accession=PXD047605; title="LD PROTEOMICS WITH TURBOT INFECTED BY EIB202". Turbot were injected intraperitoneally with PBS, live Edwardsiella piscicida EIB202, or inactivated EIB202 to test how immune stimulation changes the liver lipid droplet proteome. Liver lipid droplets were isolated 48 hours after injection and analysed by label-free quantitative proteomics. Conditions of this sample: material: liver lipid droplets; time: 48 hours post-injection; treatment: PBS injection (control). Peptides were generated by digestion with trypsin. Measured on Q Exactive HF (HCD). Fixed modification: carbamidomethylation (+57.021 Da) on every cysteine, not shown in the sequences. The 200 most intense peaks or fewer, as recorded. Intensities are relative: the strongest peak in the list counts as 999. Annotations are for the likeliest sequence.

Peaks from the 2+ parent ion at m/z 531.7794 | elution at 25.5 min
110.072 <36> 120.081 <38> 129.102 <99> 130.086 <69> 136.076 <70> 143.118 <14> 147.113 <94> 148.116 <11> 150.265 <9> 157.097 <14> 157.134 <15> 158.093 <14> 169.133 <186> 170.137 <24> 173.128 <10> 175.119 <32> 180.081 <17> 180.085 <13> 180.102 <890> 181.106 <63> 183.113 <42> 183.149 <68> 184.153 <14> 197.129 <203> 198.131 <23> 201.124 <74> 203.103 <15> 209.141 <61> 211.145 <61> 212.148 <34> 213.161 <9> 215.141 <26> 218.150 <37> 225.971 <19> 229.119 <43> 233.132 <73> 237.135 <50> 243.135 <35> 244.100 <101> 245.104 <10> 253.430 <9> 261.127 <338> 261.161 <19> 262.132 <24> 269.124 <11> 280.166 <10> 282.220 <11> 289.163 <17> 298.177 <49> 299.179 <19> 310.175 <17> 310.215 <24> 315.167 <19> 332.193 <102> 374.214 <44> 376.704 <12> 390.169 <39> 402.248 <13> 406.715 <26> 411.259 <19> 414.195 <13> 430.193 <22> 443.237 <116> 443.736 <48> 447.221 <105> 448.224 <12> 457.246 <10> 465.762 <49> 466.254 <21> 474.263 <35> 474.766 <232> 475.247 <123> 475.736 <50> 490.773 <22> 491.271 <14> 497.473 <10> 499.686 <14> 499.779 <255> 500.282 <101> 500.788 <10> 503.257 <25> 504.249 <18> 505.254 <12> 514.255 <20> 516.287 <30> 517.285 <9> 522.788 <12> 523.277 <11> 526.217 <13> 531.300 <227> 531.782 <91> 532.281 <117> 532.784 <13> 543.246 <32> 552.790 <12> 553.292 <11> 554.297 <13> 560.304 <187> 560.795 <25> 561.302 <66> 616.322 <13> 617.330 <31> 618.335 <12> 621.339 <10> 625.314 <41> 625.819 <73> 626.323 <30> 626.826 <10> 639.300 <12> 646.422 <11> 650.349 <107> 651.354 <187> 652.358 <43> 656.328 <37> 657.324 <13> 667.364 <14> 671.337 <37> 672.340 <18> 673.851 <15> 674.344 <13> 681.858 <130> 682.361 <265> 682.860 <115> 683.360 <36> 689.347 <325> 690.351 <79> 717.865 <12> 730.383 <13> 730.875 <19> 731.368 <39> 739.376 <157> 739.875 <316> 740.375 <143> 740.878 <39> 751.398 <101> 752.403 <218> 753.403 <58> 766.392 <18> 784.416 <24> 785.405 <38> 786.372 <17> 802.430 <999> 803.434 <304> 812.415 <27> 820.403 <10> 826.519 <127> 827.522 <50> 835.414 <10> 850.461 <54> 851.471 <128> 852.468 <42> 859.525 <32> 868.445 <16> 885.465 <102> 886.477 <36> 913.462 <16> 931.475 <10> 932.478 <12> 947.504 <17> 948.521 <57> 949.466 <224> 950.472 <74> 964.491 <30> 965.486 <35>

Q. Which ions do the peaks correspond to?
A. y7 = 802.430, b2 = 261.127, y6 = 689.347, y7 isotope = 803.434, p-CH4SO++ = 499.779, y8 = 949.466, b2-CH4SO = 197.129, y5 = 560.304, p++ isotope = 532.281, y4 = 447.221, y8-CH4SO = 885.465, y3 = 332.193, p-CH4SO++ isotope = 500.282, y1-H2O = 129.102, y1 = 147.113, p++ = 531.782, y6 isotope = 690.351, y2-NH3 = 201.124, y8 isotope = 950.472, a2 = 233.132, y1-NH3 = 130.086, y5 isotope = 561.302, b3 = 374.214, b6 = 731.368, int(M[Oxidation]LE) = 390.169, y7-NH3 = 785.405, y6-H2O = 671.337, y2 = 218.150, b4 = 503.257, y7-H2O = 784.416, b2 isotope = 262.132, b2-CH4SO isotope = 198.131, y4-NH3 = 430.193, y3-NH3 = 315.167, y6-H2O isotope = 672.340, b6-CH4SO = 667.364, p++ 2nd isotope = 532.784, y4 isotope = 448.224, y1 isotope = 148.116, p-CH4SO++ 2nd isotope = 500.788

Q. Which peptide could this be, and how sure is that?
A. {"IM[Oxidation]LEIDNAK": "very strong, 99%"}
Likely also present: LPVTPGSVYK (2+, m/z 530.81): b2 = 211.145, y2 = 310.175, b3 = 310.215, b4 = 411.259, y6 = 650.349, y7 = 751.398